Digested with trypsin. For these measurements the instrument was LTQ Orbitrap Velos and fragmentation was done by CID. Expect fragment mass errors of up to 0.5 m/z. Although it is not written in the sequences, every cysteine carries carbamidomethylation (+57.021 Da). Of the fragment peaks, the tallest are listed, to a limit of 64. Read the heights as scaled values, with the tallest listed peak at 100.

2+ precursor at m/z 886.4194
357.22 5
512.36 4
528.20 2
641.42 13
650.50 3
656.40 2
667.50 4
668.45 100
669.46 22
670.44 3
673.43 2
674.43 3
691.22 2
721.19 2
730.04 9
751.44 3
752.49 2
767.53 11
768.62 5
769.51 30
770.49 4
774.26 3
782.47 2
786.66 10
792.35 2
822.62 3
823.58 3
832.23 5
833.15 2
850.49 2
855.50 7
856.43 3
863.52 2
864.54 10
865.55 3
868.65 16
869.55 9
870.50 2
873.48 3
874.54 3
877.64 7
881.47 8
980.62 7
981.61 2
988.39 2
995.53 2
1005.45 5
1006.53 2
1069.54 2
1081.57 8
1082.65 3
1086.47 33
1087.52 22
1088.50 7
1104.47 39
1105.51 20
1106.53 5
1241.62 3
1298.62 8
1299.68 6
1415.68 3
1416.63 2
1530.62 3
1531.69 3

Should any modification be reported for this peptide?
Yes. To report: a heavy SILAC label on R16.

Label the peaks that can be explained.
357.22 → y3
668.45 → y6
669.46 → y6 M+1
691.22 → b6
730.04 → y13^2+
767.53 → y7
768.62 → y7 M+1
774.26 → b7-18
786.66 → y14^2+
792.35 → b7
863.52 → y8-18
864.54 → y8-17
865.55 → y8-17 M+1
873.48 → b8-18
881.47 → y8
980.62 → y9
981.61 → y9 M+1
988.39 → b9-17
1005.45 → b9
1006.53 → b9 M+1
1081.57 → y10
1082.65 → y10 M+1
1086.47 → b10-18
1104.47 → b10
1105.51 → b10 M+1
1241.62 → y11
1298.62 → y12
1299.68 → y12 M+1
1415.68 → b13
1416.63 → b13 M+1
1530.62 → b14
1531.69 → b14 M+1

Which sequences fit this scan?
EALCGCTVNVPTLDGR[Label:13C(6)15N(4)] 0.99